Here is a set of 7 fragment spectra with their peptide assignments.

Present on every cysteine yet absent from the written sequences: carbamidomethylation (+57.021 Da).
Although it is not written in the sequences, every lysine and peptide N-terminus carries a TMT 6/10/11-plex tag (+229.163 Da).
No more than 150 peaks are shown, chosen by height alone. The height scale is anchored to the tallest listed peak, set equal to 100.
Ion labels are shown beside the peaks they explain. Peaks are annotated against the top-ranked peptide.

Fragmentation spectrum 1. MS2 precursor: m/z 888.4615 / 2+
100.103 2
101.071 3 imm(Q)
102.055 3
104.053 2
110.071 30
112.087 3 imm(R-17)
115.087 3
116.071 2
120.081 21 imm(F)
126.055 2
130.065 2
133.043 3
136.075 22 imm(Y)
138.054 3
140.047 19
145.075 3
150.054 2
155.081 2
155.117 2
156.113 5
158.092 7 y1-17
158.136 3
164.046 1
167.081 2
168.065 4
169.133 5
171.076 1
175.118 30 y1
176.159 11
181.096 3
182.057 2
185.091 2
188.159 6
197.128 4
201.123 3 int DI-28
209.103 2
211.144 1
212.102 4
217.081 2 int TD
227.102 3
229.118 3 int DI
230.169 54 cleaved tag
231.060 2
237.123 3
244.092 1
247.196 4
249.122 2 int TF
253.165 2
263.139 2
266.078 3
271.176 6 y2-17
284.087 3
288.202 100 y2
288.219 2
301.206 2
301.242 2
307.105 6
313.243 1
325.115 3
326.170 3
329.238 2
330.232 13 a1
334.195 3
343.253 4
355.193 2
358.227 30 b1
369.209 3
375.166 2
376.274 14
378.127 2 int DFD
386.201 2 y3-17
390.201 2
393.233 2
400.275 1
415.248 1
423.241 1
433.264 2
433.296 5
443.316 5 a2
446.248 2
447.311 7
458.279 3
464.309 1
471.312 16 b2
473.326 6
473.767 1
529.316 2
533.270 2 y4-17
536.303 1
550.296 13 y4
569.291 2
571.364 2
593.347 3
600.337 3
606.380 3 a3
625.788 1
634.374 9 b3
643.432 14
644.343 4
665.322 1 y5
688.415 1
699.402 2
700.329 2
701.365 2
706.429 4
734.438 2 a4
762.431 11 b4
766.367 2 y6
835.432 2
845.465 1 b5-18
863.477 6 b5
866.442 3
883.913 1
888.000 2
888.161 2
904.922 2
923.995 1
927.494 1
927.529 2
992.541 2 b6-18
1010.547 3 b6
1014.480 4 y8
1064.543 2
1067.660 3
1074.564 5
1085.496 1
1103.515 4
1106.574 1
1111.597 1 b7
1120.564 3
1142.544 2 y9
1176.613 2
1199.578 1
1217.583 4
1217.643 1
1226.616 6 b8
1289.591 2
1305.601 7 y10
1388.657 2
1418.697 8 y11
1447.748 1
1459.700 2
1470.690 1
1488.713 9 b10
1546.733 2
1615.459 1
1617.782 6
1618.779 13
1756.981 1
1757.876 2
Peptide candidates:
#1 QLYQTFTDFDIR 0.99
Error: -0.5 ppm; Bonds covered: 10 of 11

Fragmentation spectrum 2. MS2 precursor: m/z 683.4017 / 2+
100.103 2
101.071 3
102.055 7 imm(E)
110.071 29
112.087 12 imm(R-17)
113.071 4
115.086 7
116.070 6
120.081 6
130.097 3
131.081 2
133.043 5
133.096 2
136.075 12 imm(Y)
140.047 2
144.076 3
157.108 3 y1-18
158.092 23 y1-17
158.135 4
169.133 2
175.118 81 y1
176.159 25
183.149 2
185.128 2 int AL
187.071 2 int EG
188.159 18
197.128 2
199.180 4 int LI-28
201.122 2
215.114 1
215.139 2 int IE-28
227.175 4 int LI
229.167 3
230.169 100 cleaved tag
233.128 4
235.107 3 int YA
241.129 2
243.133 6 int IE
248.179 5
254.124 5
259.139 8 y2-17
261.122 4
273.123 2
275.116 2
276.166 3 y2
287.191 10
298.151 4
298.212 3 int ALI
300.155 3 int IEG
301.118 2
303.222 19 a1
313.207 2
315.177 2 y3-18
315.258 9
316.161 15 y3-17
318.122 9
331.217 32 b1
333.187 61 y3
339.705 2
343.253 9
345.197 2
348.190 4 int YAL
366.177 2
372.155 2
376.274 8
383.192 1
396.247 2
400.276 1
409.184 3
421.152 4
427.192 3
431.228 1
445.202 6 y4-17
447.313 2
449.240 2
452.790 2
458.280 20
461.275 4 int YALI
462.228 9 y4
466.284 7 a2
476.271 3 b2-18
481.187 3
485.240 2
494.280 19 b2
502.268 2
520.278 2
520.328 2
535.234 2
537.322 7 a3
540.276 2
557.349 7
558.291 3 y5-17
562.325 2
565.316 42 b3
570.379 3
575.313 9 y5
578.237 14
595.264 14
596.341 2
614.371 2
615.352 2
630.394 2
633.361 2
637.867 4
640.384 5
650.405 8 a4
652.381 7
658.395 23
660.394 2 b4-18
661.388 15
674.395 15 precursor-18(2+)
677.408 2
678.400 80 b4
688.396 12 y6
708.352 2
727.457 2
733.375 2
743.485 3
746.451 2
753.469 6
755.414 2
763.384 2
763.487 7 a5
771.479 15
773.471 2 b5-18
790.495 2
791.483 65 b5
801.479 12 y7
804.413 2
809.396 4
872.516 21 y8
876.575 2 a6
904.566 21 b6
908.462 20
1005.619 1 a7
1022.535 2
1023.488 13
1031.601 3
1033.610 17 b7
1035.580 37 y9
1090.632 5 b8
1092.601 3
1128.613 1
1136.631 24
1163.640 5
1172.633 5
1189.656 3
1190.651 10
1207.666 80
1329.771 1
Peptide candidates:
#1 TYALIIEGTR 0.99
Error: +1.6 ppm; Bonds covered: 9 of 9

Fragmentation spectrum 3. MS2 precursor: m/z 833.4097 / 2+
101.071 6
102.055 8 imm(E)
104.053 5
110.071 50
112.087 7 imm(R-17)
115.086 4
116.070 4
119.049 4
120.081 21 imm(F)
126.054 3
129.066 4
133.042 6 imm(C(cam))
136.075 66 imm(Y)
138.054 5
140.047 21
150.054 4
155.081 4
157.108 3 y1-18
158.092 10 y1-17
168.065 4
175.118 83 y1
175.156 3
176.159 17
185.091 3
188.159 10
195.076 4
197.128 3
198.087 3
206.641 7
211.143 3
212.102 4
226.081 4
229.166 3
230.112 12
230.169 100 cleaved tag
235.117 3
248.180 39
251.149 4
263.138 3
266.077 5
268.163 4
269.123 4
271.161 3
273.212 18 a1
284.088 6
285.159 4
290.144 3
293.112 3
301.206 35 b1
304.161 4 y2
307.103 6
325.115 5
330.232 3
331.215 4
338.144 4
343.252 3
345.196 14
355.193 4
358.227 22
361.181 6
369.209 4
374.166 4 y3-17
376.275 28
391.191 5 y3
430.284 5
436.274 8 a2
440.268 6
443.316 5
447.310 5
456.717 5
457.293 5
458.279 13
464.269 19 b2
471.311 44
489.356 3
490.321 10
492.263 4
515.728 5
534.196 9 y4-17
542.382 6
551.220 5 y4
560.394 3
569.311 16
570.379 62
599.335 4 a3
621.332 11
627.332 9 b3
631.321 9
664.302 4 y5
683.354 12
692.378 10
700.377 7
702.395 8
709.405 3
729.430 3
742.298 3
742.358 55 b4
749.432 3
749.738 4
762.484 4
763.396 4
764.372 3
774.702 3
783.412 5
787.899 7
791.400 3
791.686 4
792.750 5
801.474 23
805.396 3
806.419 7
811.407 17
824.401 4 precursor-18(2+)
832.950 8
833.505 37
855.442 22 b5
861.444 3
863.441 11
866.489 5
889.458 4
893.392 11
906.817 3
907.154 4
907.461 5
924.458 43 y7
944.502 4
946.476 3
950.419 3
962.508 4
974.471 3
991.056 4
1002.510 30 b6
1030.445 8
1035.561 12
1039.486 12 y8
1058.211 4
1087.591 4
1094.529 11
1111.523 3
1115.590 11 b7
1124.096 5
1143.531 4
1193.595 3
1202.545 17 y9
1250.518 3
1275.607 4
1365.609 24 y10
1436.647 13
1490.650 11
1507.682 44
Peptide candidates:
#1 AYYDIFICSER 0.99
Error: -1.4 ppm; Bonds covered: 10 of 10

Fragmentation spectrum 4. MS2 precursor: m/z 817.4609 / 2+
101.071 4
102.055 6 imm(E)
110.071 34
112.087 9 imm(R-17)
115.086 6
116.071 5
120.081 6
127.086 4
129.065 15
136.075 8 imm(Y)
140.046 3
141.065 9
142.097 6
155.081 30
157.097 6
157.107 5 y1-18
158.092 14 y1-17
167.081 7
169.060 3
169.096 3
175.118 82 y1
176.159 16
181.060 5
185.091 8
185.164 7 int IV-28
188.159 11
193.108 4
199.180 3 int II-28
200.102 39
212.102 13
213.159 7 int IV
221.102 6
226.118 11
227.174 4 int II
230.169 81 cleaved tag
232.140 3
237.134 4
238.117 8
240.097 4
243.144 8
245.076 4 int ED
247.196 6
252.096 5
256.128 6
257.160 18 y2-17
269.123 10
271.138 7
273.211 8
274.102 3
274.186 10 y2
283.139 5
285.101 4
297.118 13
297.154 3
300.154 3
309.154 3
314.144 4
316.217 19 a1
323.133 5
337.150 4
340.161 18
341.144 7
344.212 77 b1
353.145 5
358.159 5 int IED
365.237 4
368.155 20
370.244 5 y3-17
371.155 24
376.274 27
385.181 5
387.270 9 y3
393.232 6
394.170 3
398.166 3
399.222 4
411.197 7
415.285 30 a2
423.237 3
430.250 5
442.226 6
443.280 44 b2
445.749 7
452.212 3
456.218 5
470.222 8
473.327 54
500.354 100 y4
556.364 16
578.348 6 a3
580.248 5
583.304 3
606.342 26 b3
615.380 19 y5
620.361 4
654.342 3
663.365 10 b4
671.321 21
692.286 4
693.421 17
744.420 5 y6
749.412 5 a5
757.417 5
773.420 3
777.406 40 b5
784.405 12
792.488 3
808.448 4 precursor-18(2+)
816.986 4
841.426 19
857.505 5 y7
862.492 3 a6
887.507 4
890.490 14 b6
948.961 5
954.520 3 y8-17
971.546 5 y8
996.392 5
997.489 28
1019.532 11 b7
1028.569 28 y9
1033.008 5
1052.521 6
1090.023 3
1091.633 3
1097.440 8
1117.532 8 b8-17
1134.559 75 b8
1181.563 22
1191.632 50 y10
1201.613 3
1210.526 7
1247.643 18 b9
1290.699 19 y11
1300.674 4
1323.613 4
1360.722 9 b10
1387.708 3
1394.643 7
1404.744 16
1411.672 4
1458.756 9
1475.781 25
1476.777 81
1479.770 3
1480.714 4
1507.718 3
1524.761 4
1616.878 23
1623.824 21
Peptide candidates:
#1 NVYGNIEDIIVR 0.99
Error: +2.1 ppm; Bonds covered: 11 of 11

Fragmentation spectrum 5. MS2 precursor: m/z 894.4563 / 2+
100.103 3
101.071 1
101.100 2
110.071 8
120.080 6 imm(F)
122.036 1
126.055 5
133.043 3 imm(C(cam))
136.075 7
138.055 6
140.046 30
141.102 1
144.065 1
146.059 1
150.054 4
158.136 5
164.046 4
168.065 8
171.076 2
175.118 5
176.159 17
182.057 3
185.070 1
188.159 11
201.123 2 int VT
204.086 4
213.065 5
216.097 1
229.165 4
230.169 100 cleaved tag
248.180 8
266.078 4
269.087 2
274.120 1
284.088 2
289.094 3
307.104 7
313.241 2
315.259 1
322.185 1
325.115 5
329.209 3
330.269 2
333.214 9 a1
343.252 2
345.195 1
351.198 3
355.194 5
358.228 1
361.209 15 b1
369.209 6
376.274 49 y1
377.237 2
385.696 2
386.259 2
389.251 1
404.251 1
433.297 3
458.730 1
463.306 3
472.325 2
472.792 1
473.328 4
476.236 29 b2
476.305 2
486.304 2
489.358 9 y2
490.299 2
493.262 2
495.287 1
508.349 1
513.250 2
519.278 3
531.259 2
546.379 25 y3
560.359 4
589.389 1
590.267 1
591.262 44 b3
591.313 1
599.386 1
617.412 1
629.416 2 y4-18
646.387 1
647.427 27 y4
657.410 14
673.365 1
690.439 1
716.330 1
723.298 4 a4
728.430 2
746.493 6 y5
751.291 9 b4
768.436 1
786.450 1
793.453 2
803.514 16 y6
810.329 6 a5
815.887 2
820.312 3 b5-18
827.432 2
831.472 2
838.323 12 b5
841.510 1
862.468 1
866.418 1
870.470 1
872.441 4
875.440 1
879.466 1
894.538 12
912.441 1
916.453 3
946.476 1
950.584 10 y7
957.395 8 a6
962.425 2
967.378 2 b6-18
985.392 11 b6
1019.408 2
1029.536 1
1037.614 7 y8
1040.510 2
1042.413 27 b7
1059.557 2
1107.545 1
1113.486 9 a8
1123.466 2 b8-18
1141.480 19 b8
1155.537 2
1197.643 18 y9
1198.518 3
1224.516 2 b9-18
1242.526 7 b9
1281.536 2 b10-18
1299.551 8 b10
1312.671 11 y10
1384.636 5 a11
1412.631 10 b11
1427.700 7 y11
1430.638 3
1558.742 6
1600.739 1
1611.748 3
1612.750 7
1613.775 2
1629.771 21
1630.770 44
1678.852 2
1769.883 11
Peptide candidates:
#1 MDDCSFGVTGLK 0.99
Error: -1.1 ppm; Bonds covered: 11 of 11

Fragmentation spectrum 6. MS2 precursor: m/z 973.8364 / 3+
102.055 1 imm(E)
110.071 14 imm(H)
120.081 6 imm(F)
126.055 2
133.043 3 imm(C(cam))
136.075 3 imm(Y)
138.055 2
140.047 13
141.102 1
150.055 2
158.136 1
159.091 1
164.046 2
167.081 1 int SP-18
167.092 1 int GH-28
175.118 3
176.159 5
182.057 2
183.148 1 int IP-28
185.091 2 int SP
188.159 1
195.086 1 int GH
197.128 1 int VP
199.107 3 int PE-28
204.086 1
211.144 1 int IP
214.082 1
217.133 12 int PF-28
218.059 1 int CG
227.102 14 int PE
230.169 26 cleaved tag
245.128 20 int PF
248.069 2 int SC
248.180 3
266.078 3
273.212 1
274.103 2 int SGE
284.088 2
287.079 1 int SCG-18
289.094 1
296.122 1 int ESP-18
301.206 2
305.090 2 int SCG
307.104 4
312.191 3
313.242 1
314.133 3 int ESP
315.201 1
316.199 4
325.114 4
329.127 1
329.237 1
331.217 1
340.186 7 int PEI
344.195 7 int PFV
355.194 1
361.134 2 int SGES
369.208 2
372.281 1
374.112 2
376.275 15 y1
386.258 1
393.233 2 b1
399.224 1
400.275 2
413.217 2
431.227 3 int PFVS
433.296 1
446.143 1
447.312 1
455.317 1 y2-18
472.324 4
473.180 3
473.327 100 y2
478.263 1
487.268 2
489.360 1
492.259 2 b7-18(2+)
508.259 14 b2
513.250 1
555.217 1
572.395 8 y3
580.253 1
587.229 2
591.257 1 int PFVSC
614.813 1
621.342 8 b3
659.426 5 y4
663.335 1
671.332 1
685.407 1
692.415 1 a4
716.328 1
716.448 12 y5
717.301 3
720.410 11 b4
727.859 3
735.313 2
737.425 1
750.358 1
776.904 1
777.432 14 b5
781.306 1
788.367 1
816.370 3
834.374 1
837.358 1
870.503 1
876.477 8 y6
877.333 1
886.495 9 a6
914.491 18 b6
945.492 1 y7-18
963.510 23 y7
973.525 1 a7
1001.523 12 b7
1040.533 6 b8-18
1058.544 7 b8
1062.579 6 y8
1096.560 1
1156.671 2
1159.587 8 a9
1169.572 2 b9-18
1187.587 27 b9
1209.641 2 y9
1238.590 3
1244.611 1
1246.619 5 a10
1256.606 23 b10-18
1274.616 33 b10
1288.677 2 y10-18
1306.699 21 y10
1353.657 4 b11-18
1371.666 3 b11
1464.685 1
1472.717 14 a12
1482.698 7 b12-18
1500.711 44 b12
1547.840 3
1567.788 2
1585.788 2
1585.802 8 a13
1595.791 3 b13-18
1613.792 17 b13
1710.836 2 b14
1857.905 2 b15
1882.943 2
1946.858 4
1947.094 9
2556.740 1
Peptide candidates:
#1 YDIVGHSGESPEIPFVSCGSVPK 0.99
Error: -0.6 ppm; Bonds covered: 22 of 22

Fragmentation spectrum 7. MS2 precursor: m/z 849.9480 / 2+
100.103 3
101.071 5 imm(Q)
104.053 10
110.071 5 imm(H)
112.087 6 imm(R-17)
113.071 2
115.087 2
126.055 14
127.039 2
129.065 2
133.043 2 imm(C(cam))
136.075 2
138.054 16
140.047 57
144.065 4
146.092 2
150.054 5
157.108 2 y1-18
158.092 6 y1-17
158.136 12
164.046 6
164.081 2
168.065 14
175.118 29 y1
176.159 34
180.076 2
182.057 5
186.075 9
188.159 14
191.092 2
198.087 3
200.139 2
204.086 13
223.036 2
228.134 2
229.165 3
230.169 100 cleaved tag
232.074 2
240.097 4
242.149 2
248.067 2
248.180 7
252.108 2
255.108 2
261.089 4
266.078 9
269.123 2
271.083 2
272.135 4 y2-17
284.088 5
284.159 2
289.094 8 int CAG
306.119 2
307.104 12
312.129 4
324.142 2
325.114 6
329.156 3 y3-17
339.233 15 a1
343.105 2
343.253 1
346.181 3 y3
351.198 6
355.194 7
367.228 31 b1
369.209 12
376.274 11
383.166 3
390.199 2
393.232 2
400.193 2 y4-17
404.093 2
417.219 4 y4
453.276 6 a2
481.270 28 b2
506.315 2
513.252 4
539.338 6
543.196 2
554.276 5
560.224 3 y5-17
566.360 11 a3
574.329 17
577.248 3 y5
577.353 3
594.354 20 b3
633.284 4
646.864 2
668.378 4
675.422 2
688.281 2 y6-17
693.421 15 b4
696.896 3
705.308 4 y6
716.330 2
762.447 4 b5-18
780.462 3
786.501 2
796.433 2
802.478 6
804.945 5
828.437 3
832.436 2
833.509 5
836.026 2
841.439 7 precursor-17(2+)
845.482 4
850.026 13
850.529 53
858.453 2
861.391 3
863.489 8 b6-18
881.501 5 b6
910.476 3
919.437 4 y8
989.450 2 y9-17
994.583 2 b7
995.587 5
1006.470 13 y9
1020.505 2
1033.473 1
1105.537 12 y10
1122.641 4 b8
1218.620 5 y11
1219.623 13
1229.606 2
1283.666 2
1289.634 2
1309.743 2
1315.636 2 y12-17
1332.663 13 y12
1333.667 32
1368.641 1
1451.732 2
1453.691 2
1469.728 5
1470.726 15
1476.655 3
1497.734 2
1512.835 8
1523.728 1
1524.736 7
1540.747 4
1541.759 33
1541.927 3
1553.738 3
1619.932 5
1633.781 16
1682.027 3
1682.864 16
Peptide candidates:
#1 HNIVSTIQCAGNR 0.99
Error: -1.2 ppm; Bonds covered: 11 of 12

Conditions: Source species: Nematostella vectensis. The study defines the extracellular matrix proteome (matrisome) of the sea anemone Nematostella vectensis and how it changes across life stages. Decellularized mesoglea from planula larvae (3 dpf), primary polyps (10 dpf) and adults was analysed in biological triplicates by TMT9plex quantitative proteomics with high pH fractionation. Proteolytic enzyme: trypsin. These spectra were measured on Q Exactive.